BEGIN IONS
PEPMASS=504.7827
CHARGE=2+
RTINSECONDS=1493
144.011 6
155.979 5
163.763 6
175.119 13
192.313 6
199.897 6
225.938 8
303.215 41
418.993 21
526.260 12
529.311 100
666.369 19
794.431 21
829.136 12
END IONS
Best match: LTQHPEKR
ID confidence: 99%
Modifications: none
Calculated monoisotopic mass: 1007.5512 Da
Precursor error: -0.4 ppm
Matched intensity: 70%
Bond coverage: 5 of 7
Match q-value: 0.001
Source protein: Alpha,alpha-trehalose-phosphate synthase [UDP-forming] 5 (TPS5, O23617)
Residues: 360-367
Order not fixed by the main ion series: L1-T2, P5-E6
Fragment matches: y1 (175.12), y2 (303.22), y4 (529.31), y5 (666.37), y6 (794.43)

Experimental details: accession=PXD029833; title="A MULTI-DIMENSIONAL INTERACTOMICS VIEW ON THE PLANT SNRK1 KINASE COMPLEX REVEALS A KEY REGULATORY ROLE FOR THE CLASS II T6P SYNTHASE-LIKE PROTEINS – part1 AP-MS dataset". Source species: Arabidopsis thaliana. Digest: trypsin.